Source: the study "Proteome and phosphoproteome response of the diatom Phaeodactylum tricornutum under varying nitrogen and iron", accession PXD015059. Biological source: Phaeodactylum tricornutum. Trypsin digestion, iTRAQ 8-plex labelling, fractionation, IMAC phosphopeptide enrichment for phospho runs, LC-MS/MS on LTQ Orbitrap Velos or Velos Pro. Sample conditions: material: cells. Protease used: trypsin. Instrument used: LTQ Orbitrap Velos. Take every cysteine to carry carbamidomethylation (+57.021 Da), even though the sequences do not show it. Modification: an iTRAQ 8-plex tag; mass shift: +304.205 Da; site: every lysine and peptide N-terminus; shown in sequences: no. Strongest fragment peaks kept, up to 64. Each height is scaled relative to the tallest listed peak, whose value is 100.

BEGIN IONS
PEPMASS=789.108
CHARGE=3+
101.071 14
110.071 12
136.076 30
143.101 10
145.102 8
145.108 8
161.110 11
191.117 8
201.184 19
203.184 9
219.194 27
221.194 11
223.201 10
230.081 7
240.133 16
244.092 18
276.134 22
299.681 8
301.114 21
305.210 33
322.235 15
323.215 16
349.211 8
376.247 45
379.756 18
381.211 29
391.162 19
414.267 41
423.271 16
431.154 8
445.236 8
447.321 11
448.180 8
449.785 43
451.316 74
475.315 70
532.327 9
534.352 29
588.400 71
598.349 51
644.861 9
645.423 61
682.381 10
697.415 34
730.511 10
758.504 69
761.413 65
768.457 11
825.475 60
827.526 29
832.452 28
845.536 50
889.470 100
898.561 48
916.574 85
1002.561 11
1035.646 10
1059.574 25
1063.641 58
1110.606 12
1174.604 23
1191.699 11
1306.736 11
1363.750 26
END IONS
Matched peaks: 451.316 y1; 598.349 y2; 299.681 y2²⁺; 761.413 y3; 381.211 y3²⁺; 832.452 y4; 889.470 y5; 445.236 y5²⁺; 1002.561 y6; 1059.574 y7; 1174.604 y8; 376.247 b1; 475.315 b2; 588.400 b3; 645.423 b4; 758.504 b5; 845.536 b6; 916.574 b7; 1063.641 b8; 1191.699 b9; 1306.736 b10; 1363.750 b11; 534.352 y2-CH4SO; 697.415 y3-CH4SO; 349.211 y3-CH4SO²⁺; 768.457 y4-CH4SO; 825.475 y5-CH4SO; 1110.606 y8-CH4SO; 827.526 b6-H2O; 898.561 b7-H2O; 447.321 a2; 730.511 a5; 1035.646 a8; 244.092 internal QD; 276.134 internal FQ; 301.114 internal QDG; 391.162 internal FQD; 448.180 internal FQDG; 101.071 imm. Q; 136.076 imm. Y; 305.210 whole tag
Candidate: AVIGLSAFQDGLGAYM[+15.9949]K, near certain
Elemental formula: C93[13C]14H173N25[15N]2O30S
Theoretical neutral mass: 2364.2973 Da
Explained intensity: 81%
Backbone bonds with an ion: 16 of 16
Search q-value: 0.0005
Protein match: Aminopeptidase (PHATRDRAFT_29758, B7G824)
Precursor neutral mass: 2364.302 Da
Residues whose order the peaks leave open: none